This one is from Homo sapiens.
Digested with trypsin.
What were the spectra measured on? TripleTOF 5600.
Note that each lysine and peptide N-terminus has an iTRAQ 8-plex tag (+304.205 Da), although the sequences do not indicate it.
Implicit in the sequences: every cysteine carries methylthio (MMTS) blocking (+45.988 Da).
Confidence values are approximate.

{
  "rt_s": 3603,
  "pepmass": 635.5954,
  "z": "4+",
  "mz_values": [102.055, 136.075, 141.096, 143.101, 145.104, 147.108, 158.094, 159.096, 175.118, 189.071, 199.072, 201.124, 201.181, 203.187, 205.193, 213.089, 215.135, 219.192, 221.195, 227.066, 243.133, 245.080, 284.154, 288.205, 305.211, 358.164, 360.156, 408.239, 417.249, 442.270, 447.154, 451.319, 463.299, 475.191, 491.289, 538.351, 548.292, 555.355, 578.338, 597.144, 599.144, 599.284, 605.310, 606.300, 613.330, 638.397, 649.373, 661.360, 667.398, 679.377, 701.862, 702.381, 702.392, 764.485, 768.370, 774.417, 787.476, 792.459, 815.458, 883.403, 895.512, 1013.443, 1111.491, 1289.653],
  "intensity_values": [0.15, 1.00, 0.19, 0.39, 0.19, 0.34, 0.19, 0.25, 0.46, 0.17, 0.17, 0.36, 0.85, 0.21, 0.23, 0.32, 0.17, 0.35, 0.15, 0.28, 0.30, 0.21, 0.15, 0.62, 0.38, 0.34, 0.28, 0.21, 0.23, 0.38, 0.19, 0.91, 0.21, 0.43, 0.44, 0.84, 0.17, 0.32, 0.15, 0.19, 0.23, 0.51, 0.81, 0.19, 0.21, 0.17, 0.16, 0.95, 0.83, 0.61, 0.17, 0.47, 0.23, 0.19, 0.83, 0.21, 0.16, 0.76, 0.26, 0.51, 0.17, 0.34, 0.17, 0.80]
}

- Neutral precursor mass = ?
  2538.352 Da, found by subtracting 1.00728 from the m/z and multiplying the difference by 4.

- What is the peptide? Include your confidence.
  {"HLM[Oxidation]LPDFDLLEDIESK": "confident"}

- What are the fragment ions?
  451.319  y1
538.351  y2
667.398  y3
895.512  y5
442.270  b1
555.355  b2
702.392  b3
408.239  b4++
1289.653  b8
701.862  b9++
649.373  y3-H2O
638.397  b3-CH4SO
358.164  internal-LED
360.156  internal-PDF
102.055  imm(E)
305.211  tag ion

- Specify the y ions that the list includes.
  y1, y2, y3 and y5.